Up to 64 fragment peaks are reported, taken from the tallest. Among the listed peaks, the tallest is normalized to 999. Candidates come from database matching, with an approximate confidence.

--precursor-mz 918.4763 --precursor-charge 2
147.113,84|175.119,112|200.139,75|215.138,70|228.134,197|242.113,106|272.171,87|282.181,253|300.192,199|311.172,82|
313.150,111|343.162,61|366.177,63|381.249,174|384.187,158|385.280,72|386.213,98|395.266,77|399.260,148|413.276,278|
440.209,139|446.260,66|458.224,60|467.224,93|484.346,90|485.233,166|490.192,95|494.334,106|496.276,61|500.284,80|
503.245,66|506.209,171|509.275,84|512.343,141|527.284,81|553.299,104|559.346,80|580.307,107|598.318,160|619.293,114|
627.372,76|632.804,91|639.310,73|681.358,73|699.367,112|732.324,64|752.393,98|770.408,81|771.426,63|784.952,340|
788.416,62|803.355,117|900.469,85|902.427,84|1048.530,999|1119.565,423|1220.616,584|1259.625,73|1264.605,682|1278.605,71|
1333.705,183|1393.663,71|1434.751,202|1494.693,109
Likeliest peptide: AATSATLTAPYNDLEAVK (secure, 99%)
PTMs: none
Chemical formula: C80H130N20O29
Calculated monoisotopic mass: 1834.9313 Da
Error: +3.7 ppm
Matched intensity: 42%
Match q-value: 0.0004
Neutral mass: 1834.938 Da
Order not fixed by the main ion series: A1-A5, P10-Y11, N12-D13, E15-V17
Interpreted peaks:
1048.530 b11
1220.616 y11
1119.565 y10
1434.751 y13
300.192 y3-NH3
1333.705 y12
485.233 b6-H2O
598.318 b7-H2O
384.187 b5-H2O
699.367 b8-H2O
313.150 b4-H2O
490.192 internal-PYND
147.113 y1
770.408 b9-H2O
559.346 y5
503.245 b6
446.260 y4
732.324 internal-PYNDLE
788.416 b9
343.162 internal-NDL

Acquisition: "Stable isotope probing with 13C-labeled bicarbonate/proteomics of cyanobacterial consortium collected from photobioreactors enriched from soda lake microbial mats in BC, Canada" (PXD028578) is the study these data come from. Species of origin: Phormidium sp. OSCR. Sample details: material: cell pellet; treatment: 13C-bicarbonate (2% 13C); setting: stirred photobioreactor, 16:8 h light:dark. Protease: trypsin. Tandem mass spectra were obtained on Q Exactive by means of HCD fragmentation.